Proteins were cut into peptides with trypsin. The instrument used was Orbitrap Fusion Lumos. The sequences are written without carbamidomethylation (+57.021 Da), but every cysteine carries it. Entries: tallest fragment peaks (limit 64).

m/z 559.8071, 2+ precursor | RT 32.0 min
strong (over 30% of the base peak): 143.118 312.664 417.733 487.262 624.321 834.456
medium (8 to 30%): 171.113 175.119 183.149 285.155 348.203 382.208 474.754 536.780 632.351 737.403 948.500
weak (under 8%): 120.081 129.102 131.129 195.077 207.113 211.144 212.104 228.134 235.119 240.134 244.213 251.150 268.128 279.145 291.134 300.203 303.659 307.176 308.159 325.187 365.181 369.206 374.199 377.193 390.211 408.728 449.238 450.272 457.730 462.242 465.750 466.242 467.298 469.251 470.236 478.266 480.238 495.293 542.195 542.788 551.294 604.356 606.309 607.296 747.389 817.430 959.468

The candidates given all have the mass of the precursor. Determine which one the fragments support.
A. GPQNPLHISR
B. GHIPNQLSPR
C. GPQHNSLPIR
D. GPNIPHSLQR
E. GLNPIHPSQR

Option E. Tally of matched b and y ions: 1 for A, 1 for B, 1 for C, 5 for D and 16 for E.

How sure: very high
Ion assignments:
mz,ion
143.118,a2
171.113,b2
175.119,y1
183.149,internal PI-CO
211.144,internal PI
212.104,internal NP
228.134,internal LN
235.119,internal HP
251.150,internal IH
268.128,b3-NH3
285.155,b3
303.659,y5-H2O^2
312.664,y5^2
325.187,internal LNP
348.203,internal PIH
365.181,b4-NH3
369.206,y6^2
382.208,b4
390.211,y3
417.733,y7^2
465.750,y8-H2O^2
466.242,y8-NH3^2
467.298,a5
469.251,y4-H2O
470.236,y4-NH3
474.754,y8^2
478.266,b5-NH3
487.262,y4
495.293,b5
551.294,prec-NH3^2
604.356,a6
606.309,y5-H2O
607.296,y5-NH3
624.321,y5
632.351,b6
737.403,y6
817.430,y7-NH3
834.456,y7
948.500,y8